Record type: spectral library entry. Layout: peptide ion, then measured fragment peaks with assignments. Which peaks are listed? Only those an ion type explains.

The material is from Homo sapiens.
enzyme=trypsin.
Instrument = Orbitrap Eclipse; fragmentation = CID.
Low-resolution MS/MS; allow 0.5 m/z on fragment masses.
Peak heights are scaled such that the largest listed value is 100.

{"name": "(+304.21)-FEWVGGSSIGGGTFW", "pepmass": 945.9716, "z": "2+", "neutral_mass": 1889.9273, "data": [[352.16, 20, "y2"], [581.30, 20, "b2"], [624.34, 73, "y6"], [625.47, 24, "y6 isotope"], [737.38, 19, "y7"], [739.46, 17, "a3"], [767.40, 26, "b3"], [768.38, 16, "b3 isotope"], [824.49, 15, "y8"], [848.61, 19, "b4-H2O"], [866.48, 74, "b4"], [867.56, 45, "b4 isotope"], [1007.42, 20, "y11-H2O"], [1025.44, 46, "y11"], [1067.62, 20, "b7"], [1267.66, 100, "b9"], [1268.62, 92, "b9 isotope"], [1324.78, 20, "b10"], [1325.65, 20, "b10 isotope"], [1381.84, 16, "b11"], [1439.78, 18, "y14"], [1539.73, 20, "b13"], [1540.82, 18, "b13 isotope"]]}
Match confidence: confident

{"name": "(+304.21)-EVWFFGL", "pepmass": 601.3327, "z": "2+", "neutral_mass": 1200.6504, "data": [[189.11, 4, "y2"], [336.16, 28, "y3"], [483.37, 22, "y4"], [484.25, 6, "y4 isotope"], [533.34, 9, "b2"], [592.41, 26, "precursor-H2O 2+"], [669.35, 8, "y5"], [719.42, 33, "b3"], [720.38, 5, "b3 isotope"], [866.48, 100, "b4"], [867.49, 22, "b4 isotope"], [1013.53, 25, "b5"], [1014.56, 7, "b5 isotope"], [1070.56, 13, "b6"], [1071.56, 3, "b6 isotope"]]}
Match confidence: confident